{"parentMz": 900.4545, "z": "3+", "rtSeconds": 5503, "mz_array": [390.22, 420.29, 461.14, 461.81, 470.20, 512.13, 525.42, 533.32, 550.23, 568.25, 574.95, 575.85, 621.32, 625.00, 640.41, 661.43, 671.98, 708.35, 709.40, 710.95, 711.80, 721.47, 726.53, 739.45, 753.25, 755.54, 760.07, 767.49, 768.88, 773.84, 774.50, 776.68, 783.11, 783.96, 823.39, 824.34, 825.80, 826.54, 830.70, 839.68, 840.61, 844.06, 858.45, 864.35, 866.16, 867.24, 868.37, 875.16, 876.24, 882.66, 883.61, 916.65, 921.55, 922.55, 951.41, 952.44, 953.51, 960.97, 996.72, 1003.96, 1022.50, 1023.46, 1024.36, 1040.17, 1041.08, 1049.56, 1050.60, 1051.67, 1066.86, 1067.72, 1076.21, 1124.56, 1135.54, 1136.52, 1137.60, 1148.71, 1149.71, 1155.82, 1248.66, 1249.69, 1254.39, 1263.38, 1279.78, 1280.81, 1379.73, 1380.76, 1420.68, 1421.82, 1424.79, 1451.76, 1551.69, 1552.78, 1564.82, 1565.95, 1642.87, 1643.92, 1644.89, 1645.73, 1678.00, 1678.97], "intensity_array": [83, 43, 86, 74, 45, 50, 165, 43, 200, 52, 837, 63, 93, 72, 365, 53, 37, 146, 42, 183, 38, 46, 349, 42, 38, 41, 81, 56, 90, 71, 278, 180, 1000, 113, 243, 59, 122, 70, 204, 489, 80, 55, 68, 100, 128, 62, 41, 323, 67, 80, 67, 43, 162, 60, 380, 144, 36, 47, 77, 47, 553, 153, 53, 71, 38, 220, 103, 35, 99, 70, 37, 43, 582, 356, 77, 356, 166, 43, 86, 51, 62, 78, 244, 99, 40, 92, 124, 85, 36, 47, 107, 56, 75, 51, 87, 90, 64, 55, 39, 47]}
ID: (+304.21)-VEQLFQVMN(+0.98)GILAQDSAC(+57.02)SQR (prob. 95%)
Modified residues: a TMTpro tag on the N-terminus, deamidation on N9 and carbamidomethylation on C18
Monoisotopic mass: 2698.3379 Da
Error: +1.4 ppm
Protein: DNA-dependent protein kinase catalytic subunit (PRKDC, P78527)
Position in protein: 3764-3784
Species: Homo sapiens
Neutral mass: 2698.342 Da
Residues the ladder does not order: V1-E2, N9-G10, S19-R21
Fragment annotation: b11^2 (783.11); b7^2 (574.95); y10 (1135.54); y9 (1022.50); b12^2 (839.68); y8 (951.41); b8^2 (640.41); y10 M+1 (1136.52); b7 or y20^2 (1148.71); b10^2 (726.53); b13^2 (875.16); b4 (774.50); b8 (1279.78); y7 (823.39); b6 (1049.56); b12-H2O^2 (830.70); y4 (550.23); y13^2 (710.95); y14^2 (776.68); b6^2 (525.42); b5 (921.55); y9 M+1 (1023.46); y6 (708.35); y8 M+1 (952.44); b13-H2O^2 (866.16); y13 (1420.68); y15^2 (825.80); y14 (1551.69); b6 M+1 (1050.60); b8 M+1 (1280.81); b17-H2O^2 (1066.86); y5 (621.32); y11 (1248.66); y13 M+1 (1421.82); y3 (390.22); b15^2 (996.72); b11 (1564.82); y11^2 (625.00); b16^2 (1040.17); b5 M+1 (922.55); y7 M+1 (824.34); y14 M+1 (1552.78); b3 (661.43); y10^2 (568.25); y11 M+1 (1249.69); b11 M+1 (1565.95); b10 (1451.76); b12 M+1 (1678.97); b2 (533.32); y6 M+1 (709.40); b12 (1678.00)

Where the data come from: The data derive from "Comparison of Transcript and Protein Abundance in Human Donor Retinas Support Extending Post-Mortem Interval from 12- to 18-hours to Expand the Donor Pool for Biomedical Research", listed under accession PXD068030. The analysed material came from Homo sapiens. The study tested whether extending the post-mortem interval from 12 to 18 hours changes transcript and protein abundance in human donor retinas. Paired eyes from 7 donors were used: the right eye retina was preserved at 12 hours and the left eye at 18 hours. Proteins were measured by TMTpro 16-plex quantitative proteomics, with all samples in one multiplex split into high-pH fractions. Sample details: material: retina (macular punch inferior to fovea); mixed in multiplex: post-mortem interval 12 h and 18 h, 7 donors; fraction: high pH fraction 30% acetonitrile. The protease used was trypsin. Fragmentation: CID; instrument: Orbitrap Eclipse. Fragments were measured at unit resolution, so match them within 0.5 m/z.